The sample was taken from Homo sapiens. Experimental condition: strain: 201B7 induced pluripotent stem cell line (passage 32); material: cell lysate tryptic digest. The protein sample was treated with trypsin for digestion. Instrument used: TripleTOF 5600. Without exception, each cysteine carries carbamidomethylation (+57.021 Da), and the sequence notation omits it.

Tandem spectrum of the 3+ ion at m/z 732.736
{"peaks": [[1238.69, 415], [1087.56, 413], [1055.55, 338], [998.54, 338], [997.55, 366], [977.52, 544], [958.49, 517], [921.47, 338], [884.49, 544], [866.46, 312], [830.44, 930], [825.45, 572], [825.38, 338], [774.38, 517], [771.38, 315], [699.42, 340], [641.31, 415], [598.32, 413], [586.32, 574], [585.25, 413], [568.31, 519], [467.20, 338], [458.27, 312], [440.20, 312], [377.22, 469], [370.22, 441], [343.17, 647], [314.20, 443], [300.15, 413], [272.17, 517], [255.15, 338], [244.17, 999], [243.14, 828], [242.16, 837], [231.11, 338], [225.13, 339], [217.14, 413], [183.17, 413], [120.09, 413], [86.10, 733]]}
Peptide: WLSPSSILLLQQMLQVDPK
Match probability: 0.90
Elemental formula: C101H166N24O28S; Share of listed intensity explained: 35%; Bond coverage: 8 of 18; Source protein: Maternal embryonic leucine zipper kinase (MELK, Q14680); Precursor neutral mass: 2195.186 Da; Residues the ladder does not order: W1-L8, L10-Q11, V16-D17, P18-K19
Peak assignments: 86.10 = L/I immonium, 244.17 = y(2), 272.17 = a(2), 458.27 = y(4), 568.31 = y(5)-H2O, 586.32 = y(5), 699.42 = y(6), 830.44 = y(7), 866.46 = b(8)-H2O, 884.49 = b(8), 958.49 = y(8), 997.55 = b(9)